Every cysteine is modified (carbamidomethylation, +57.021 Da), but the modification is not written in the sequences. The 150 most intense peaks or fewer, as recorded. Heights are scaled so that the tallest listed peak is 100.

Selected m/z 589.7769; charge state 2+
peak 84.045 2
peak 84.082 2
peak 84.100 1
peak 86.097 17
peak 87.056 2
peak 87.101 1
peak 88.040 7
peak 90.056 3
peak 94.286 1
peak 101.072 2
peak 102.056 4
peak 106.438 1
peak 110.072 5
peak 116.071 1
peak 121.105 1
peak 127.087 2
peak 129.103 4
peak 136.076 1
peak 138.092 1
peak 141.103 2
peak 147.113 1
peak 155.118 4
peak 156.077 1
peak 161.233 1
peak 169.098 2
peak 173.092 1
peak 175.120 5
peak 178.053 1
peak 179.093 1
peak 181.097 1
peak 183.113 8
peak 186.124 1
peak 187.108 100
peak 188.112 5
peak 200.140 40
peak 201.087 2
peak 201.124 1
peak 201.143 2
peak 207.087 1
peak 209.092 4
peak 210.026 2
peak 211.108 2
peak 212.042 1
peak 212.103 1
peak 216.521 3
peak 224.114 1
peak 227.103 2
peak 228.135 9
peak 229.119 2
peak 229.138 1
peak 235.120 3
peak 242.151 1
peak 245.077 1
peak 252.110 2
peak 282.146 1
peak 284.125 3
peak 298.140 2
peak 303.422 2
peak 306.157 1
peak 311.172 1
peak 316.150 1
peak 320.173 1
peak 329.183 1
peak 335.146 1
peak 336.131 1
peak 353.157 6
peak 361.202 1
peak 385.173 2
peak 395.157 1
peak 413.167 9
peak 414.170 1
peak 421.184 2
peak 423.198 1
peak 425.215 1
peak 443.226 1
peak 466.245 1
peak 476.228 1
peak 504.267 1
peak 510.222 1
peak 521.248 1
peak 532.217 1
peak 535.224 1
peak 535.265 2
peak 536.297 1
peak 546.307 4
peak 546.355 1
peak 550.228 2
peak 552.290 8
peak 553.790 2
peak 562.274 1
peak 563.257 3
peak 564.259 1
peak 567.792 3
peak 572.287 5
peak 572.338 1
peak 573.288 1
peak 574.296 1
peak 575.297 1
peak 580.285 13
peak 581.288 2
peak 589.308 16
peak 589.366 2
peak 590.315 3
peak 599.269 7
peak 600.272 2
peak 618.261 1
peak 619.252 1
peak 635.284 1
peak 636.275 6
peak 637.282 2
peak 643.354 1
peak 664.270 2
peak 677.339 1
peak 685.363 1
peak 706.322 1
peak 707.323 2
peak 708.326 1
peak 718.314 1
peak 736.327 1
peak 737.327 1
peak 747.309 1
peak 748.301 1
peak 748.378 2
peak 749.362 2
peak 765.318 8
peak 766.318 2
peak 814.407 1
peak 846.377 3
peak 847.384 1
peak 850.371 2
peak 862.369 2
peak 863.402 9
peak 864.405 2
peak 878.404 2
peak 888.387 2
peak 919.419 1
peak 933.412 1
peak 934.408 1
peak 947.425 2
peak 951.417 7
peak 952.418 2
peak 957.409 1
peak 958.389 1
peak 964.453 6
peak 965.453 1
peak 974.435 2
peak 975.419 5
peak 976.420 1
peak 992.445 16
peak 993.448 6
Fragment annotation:
84.05: immonium E-18
86.10: immonium L/I
87.06: a1
87.10: immonium L/I+i
88.04: immonium D
90.06: y1
102.06: immonium E
110.07: immonium H
169.10: y2-18
187.11: y2
188.11: y2+i
200.14: a2
201.14: a2+i
209.09: int. EP-18
211.11: b2-17
224.11: int. NH-28
227.10: int. EP
228.14: b2
229.14: b2+i
235.12: int. HP
245.08: int. DE
252.11: int. NH
284.13: int. PAD
298.14: y3-18
306.16: int. HPA
311.17: b3-18
316.15: y3
329.18: b3
335.15: int. TNH-18
353.16: int. TNH
413.17: y4-18
414.17: y4-18+i
421.18: int. HPAD
423.20: b8-18^2
425.22: b4-18
443.23: b4
466.25: int. LTNH
510.22: int. PADEP
552.29: a5
562.27: b5-18
563.26: b5-17
564.26: b5-17+i
580.29: b5
581.29: b5+i
599.27: y6
600.27: y6+i
677.34: b6
718.31: y7-18
736.33: y7
748.38: b7
846.38: b8-17
847.38: b8-17+i
850.37: y8
863.40: b8
864.41: b8+i
933.41: y9-18
934.41: y9-18+i
951.42: y9
952.42: y9+i
964.45: a9
965.45: a9+i
974.44: b9-18
975.42: b9-17
976.42: b9-17+i
992.45: b9
993.45: b9+i
Candidates: {"NLTNHPADEPA": "near certain"}
Calculated monoisotopic mass: 1177.5364 Da | Precursor error: +2.4 ppm | Share of listed intensity explained: 69% | Bonds covered: 9 of 10 | Neutral mass: 1177.539 Da | Termini: one end was not made by the enzyme

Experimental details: Origin (species): Candidatus Nitrospira inopinata. Proteomics of the comammox bacterium Nitrospira inopinata grown on guanidine or ammonium as sole substrate. The design compares protein expression between the two substrate treatments, with replicate cultures. Peptides were generated by digestion with trypsin. Fragmentation: HCD; instrument: Q Exactive HF.